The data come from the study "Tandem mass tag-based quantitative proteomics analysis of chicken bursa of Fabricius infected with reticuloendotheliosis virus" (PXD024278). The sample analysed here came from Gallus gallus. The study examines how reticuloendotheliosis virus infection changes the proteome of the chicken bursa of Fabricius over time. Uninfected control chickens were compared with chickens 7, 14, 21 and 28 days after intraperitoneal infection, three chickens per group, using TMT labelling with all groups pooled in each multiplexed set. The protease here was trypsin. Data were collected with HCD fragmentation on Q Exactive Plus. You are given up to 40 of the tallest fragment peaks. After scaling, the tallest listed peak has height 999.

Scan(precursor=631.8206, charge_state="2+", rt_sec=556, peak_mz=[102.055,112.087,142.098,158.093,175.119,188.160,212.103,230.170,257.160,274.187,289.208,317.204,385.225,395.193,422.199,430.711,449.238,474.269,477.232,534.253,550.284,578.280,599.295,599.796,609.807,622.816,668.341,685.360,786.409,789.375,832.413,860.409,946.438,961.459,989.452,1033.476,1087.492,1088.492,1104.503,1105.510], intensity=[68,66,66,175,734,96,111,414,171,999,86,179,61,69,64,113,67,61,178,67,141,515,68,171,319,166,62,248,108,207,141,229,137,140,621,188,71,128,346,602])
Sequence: (+229.16)-SC(+57.02)TPNAEVR
Probability: 0.99
Modified residues: a TMT 6/10/11-plex tag on the N-terminus and carbamidomethylation on C2
Molecular formula: C48[13C]4H88N15[15N]O18S
Theoretical neutral mass: 1261.6288 Da
Share of listed intensity explained: 71%
Bonds covered: 7 of 8
Measured neutral mass: 1261.627 Da
Order not fixed by the main ion series: P4-N5
Marked peaks:
y1 175.12
y2 274.19
y4 474.27
y6 685.36
y7 786.41
y8 946.44
b1 317.20
b2 477.23
b3 578.28
b5 789.38
b6 860.41
b7 989.45
y1-NH3 158.09
y2-NH3 257.16
y6-NH3 668.34
a1 289.21
a2 449.24
a3 550.28
a6 832.41
a7 961.46
p-H2O++ 622.82
int(PN) 212.10
Imm-E 102.06
Imm-R-NH3 112.09
cleaved tag 230.17